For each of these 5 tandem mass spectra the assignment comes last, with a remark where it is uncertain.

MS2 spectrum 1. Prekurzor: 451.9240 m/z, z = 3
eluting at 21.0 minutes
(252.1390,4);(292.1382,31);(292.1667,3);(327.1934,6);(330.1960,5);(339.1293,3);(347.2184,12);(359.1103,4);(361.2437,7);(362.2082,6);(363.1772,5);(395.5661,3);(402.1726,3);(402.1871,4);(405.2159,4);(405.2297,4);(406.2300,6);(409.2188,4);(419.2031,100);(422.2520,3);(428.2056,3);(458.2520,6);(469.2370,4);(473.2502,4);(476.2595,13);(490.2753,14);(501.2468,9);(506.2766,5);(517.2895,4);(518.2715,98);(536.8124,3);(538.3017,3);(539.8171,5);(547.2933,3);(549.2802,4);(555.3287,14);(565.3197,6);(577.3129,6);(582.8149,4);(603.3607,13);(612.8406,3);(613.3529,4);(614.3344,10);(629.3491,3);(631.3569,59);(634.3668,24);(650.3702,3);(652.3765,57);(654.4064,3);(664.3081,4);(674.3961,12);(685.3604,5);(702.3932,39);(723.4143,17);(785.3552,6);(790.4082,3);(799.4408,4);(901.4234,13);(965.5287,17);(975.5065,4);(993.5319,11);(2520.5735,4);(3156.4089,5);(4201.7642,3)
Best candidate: RFDVLAPH(+57.02)LTK
Confidence: 0.90
Modifications: carbamidomethylation on H8; Chemical formula: C62H100N18O16; Intensity explained: 77%; Protein's organism: Mus musculus
Marked peaks:
292.1382: internal PH(+57.02)
361.2437: y3
362.2082: y6++
363.1772: internal APH(+57.02)
402.1726: b3-NH3
409.2188: internal H(+57.02)LT
419.2031: b3
476.2595: internal LAPH(+57.02)
490.2753: a4
501.2468: b4-NH3
517.2895: y9-NH3++
518.2715: b4
538.3017: y4-NH3
555.3287: y4
603.3607: a5
614.3344: b5-NH3
631.3569: b5
634.3668: y5-H2O
652.3765: y5
674.3961: a6
685.3604: b6-NH3
702.3932: b6
723.4143: y6
799.4408: b7
965.5287: a8
975.5065: b8-H2O
993.5319: b8

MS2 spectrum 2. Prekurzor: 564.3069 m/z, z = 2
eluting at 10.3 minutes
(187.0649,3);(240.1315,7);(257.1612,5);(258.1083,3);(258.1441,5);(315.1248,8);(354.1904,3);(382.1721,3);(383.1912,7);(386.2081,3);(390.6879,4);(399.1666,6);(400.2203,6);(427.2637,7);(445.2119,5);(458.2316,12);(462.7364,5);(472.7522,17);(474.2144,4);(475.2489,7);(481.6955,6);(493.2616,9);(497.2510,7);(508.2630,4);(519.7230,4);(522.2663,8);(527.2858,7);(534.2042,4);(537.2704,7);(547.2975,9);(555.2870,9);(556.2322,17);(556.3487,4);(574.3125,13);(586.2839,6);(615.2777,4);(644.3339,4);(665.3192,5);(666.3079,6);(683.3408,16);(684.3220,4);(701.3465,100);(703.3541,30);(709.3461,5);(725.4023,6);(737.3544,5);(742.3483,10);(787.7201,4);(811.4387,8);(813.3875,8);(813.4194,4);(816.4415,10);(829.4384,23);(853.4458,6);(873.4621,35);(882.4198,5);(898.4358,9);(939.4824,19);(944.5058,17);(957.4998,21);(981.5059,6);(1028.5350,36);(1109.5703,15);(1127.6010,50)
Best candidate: VAQKPEAEQK
Confidence: 0.99
Modifications: none; Chemical formula: C48H82N14O17; Intensity explained: 49%
Marked peaks:
257.1612: y2-H2O
258.1083: internal EQ
258.1441: y2-NH3
354.1904: b7-NH3++
386.2081: y3-H2O
427.2637: b4
458.2316: y4-NH3
475.2489: y4
586.2839: y5-H2O
683.3408: y6-H2O
684.3220: y6-NH3
701.3465: y6
811.4387: y7-H2O
829.4384: y7
853.4458: b8
939.4824: y8-H2O
957.4998: y8
981.5059: b9
1028.5350: y9
1127.6010: precursor

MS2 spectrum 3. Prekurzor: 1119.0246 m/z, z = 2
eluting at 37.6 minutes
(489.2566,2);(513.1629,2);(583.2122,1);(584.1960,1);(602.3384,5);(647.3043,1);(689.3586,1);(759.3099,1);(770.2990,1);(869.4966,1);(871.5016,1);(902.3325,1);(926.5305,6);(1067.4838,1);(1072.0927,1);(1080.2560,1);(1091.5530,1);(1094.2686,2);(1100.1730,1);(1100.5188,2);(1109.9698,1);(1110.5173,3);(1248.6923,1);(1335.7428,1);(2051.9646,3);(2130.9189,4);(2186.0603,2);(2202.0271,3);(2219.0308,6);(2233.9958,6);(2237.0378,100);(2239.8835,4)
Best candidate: EGN(+0.98)GGNAWDSGPPAGPGILAWGR
Confidence: 0.80
Alternative assignments: EGNGGN(+0.98)AWDSGPPAGPGILAWGR 0.05
Protein's organism: Mus musculus
Marked peaks under the best match:
489.2566: y4
513.1629: b6-NH3
583.2122: b7-H2O
584.1960: b7-NH3
602.3384: y5
869.4966: y8
902.3325: b9
926.5305: y9
1110.5173: precursor-NH3++
1248.6923: y13
1335.7428: y14
2237.0378: precursor

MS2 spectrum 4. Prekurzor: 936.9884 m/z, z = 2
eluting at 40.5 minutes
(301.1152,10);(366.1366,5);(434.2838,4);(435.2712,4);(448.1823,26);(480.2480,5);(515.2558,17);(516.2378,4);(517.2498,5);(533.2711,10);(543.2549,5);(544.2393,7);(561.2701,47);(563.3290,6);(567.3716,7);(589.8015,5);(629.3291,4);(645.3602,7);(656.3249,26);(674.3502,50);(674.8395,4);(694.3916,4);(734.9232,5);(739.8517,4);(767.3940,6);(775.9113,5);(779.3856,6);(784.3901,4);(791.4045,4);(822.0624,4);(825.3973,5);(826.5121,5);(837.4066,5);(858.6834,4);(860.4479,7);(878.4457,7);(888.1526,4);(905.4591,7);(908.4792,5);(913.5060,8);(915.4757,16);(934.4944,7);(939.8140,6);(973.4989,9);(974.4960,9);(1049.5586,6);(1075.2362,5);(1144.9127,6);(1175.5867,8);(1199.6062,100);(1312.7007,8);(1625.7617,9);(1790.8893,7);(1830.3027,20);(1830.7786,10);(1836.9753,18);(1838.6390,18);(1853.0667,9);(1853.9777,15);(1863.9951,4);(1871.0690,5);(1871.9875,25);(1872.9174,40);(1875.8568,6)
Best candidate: N(+0.98)GQFILPPVDYLPENR
Confidence: 0.75
Marked peaks:
301.1152: b3
448.1823: b4
515.2558: y4
533.2711: a5
543.2549: b5-H2O
544.2393: b5-NH3
561.2701: b5
674.3502: b6
791.4045: y6
1199.6062: y10
1312.7007: y11

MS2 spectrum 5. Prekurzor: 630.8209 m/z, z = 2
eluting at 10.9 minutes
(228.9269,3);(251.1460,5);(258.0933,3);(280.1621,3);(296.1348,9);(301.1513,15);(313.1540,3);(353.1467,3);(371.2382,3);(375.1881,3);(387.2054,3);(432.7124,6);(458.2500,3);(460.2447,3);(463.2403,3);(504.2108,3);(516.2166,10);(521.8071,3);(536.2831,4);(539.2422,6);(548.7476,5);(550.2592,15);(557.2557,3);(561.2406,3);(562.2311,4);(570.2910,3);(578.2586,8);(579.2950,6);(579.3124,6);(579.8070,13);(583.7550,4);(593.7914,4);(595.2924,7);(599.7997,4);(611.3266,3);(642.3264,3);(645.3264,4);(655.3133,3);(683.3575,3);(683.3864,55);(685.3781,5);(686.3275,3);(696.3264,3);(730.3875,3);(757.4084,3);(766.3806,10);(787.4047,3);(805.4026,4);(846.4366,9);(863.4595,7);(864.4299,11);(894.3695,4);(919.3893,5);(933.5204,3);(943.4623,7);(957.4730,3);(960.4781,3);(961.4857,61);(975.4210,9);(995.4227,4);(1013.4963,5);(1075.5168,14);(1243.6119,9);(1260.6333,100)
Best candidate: K(+57.02)DNYPQSVPR
Confidence: 0.70
Alternative assignments: (+57.02)-KDNYPQSVPR 0.20
Protein's organism: Mus musculus
Marked peaks under the best match:
301.1513: b2
371.2382: y3
387.2054: a3
550.2592: a4
561.2406: b4-NH3
578.2586: b4
683.3864: y6
846.4366: y7
943.4623: y8-NH3
960.4781: y8
1075.5168: y9
1260.6333: precursor

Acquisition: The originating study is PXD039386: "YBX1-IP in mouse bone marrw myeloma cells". The sample material stems from Mus musculus. Experimental condition: material: bone marrow myeloma cells; treatment: immunoprecipitation with anti-YBX1 antibody; extract: YBX1 immunoprecipitate, in-gel trypsin digest. enzyme=trypsin. MS/MS on Q Exactive HF, fragmentation by CID.